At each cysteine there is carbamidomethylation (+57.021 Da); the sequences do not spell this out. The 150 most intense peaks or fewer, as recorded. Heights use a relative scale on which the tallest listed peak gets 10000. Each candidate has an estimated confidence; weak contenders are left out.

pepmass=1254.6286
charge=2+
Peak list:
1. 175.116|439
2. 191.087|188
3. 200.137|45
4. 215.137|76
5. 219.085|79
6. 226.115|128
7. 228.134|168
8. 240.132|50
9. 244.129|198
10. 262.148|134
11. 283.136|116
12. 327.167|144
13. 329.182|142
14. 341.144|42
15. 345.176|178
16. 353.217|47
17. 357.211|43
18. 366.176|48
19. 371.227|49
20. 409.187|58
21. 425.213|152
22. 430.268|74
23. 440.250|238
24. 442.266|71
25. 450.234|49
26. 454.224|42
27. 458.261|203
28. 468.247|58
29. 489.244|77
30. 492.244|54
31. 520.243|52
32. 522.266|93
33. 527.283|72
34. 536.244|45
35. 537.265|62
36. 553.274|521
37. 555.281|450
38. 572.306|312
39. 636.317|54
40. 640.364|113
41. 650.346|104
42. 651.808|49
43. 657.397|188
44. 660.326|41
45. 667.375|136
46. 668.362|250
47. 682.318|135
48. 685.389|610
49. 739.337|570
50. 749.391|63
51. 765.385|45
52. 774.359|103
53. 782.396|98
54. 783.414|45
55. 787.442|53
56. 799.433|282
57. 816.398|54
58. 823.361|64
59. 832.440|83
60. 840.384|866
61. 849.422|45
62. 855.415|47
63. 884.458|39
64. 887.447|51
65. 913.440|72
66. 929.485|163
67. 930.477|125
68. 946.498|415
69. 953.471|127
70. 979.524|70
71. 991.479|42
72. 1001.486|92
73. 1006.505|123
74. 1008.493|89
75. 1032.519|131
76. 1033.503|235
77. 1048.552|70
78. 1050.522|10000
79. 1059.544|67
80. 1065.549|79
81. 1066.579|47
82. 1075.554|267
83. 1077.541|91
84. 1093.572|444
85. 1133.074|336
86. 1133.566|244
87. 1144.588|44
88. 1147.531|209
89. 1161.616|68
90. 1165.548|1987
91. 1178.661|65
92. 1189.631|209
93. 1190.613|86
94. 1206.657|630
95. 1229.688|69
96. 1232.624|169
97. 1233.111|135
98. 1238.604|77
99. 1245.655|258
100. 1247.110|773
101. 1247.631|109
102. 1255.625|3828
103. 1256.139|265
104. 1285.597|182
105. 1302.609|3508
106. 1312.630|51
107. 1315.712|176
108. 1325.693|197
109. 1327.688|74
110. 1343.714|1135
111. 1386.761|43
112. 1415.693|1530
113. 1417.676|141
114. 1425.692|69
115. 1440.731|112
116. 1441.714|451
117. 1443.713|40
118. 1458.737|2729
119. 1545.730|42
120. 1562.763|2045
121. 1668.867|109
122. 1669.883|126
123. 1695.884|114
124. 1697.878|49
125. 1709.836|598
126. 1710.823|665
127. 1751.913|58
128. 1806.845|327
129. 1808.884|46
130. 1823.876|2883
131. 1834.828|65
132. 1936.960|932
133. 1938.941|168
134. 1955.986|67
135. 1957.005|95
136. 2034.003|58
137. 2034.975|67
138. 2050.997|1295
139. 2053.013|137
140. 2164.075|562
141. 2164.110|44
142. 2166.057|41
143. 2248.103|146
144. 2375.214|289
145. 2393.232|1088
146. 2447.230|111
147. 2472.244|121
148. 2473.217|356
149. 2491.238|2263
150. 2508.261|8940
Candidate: DKTLNINFFIHDPITGEQYSR (0.99)
Modifications: none
Precursor error: -0.7 ppm
Cleavages seen: 20 of 20
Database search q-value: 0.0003
Neutral mass: 2507.243 Da
Residues the ladder does not order: none
Peak annotations: 175.116 [y1], 262.148 [y2], 425.213 [y3], 553.274 [y4], 682.318 [y5], 739.337 [y6], 840.384 [y7], 953.471 [y8], 1050.522 [y9], 1165.548 [y10], 1302.609 [y11], 651.808 [y11^2+], 1415.693 [y12], 1562.763 [y13], 1709.836 [y14], 855.415 [y14^2+], 1823.876 [y15], 1936.960 [y16], 2050.997 [y17], 2164.075 [y18], 1133.074 [y19^2+], 2393.232 [y20], 244.129 [b2], 345.176 [b3], 458.261 [b4], 572.306 [b5], 685.389 [b6], 799.433 [b7], 946.498 [b8], 1093.572 [b9], 1206.657 [b10], 1343.714 [b11], 1458.737 [b12], 1668.867 [b14], 1955.986 [b17], 536.244 [y4-NH3], 823.361 [y7-NH3], 1032.519 [y9-H2O], 1033.503 [y9-NH3], 1147.531 [y10-H2O], 1285.597 [y11-NH3], 1545.730 [y13-NH3], 1806.845 [y15-NH3], 2248.103 [y19-NH3], 2375.214 [y20-H2O], 226.115 [b2-H2O], 327.167 [b3-H2O], 440.250 [b4-H2O], 555.281 [b5-NH3], 667.375 [b6-H2O], 668.362 [b6-NH3], 782.396 [b7-NH3], 929.485 [b8-NH3], 1075.554 [b9-H2O], 1189.631 [b10-NH3], 1325.693 [b11-H2O], 1440.731 [b12-H2O], 1441.714 [b12-NH3], 1751.913 [b15-H2O], 1938.941 [b17-NH3], 430.268 [a4], 657.397 [a6], 1178.661 [a10], 1315.712 [a11], 2508.261 [p], 228.134 [internal-LN], 329.182 [internal-TLN], 366.176 [internal-IHD], 409.187 [internal-NFF], 442.266 [internal-TLNI], 489.244 [internal-NINF], 1133.566 [y19^2+ M+1], 1669.883 [b14 M+1], 1957.005 [b17 M+1]

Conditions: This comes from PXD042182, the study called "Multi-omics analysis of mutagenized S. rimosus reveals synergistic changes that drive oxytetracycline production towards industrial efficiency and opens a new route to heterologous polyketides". Origin (species): Streptomyces rimosus subsp. rimosus. Sample conditions: material: cells. The proteins were cleaved with trypsin. The data come from Q Exactive HF. Fragment peaks have been charge-reduced to 1+ wherever their charge could be determined.